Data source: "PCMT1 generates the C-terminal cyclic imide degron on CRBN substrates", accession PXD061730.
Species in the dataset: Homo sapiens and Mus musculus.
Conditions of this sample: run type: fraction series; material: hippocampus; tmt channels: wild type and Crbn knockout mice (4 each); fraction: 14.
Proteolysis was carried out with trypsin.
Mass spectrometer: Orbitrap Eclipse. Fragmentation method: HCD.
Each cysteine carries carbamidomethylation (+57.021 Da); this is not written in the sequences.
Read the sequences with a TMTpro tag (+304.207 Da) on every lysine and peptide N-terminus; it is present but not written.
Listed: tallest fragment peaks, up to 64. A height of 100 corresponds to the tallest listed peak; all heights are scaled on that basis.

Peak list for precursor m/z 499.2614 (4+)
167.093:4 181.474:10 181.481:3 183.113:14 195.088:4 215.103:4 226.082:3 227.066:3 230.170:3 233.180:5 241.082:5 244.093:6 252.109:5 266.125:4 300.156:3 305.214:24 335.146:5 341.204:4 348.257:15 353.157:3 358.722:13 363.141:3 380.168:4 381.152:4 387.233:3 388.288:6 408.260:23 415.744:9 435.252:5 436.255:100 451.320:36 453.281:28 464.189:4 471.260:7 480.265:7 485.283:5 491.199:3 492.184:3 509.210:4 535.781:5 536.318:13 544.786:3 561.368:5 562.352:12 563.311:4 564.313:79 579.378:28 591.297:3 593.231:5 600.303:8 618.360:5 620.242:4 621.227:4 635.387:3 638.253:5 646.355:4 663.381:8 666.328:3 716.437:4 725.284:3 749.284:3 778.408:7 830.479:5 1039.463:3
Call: MQVDQEEGGHQK (prob. 99%)
PTMs: only the fixed ones
Error: -1.0 ppm
Intensity explained: 72%
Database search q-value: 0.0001
Protein match: Heat shock 70 kDa protein 4L (Hspa4l, P48722)
Residues: 528-539
Organism: Mus musculus
Identified fragments: GH-CO internal at 167.093, GH internal at 195.088, VD internal at 215.103, DQ internal at 244.093, GGH internal at 252.109, HQ internal at 266.125, cleaved tag at 305.214, y3++ at 358.722, GGHQ internal at 380.168, EGGH internal at 381.152, y4++ at 387.233, a1+ at 408.260, y5++ at 415.744, b1+ at 436.255, y1+ at 451.320, y6-H2O++ at 471.260, y6++ at 480.265, y7-H2O++ at 535.781, a2+ at 536.318, y7++ at 544.786, y2-H2O+ at 561.368, y2-NH3+ at 562.352, b2+ at 564.313, y2+ at 579.378, y8-NH3++ at 600.303, a3+ at 635.387, b3-NH3+ at 646.355, b3+ at 663.381, y9++ at 666.328, y3+ at 716.437, b4+ at 778.408, y5+ at 830.479